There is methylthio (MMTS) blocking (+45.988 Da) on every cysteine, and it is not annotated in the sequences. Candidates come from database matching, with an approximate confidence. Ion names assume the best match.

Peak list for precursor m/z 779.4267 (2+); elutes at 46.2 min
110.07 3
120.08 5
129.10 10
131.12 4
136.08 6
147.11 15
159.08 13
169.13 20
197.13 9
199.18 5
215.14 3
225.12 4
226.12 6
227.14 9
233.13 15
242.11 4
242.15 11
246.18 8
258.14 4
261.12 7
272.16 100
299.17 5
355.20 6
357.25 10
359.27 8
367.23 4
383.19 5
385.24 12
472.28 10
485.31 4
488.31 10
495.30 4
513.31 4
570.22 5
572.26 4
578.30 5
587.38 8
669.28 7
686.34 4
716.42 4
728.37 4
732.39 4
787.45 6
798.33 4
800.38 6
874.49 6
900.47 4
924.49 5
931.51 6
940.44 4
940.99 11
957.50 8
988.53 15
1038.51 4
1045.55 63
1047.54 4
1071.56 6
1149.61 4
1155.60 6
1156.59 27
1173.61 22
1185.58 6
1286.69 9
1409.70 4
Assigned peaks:
- 147.11: y(1)
- 246.18: y(2)
- 359.27: y(3)
- 488.31: y(4)
- 587.38: y(5)
- 716.42: y(6)
- 787.45: y(7)
- 874.49: y(8)
- 931.51: y(9)
- 988.53: y(10)
- 1045.55: y(11)
- 1173.61: y(12)
- 1286.69: y(13)
- 159.08: b(2)
- 272.16: b(3)
- 385.24: b(4)
- 513.31: b(5)
- 129.10: y(1)-18
- 1155.60: y(12)-18
- 1156.59: y(12)-17
- 578.30: y(12)-18^2+
- 367.23: b(4)-18
- 495.30: b(5)-18
- 357.25: a(4)
- 485.31: a(5)
- 242.15: internal LQ
- 299.17: internal LQG
Best match: TGLLQGGGSAEVELVK (firm)
Formula: C67H116N18O24
Calculated monoisotopic mass: 1556.8410 Da
Precursor error: -1.4 ppm
Intensity explained: 64%
Bond coverage: 14 of 15
Neutral mass: 1556.839 Da
Order taken from the database: T1-G2

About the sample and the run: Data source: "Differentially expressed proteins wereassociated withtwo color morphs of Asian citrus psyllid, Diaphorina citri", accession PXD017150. Taxonomy: Diaphorina citri. Whole psyllids cryoground, TCA/acetone precipitation, urea/TEAB resuspension, DTT reduction, MMTS alkylation, trypsin digestion, MCX SPE cleanup; LC-MS/MS on a Q Exactive. The proteins were cleaved with trypsin. Recorded on Q Exactive.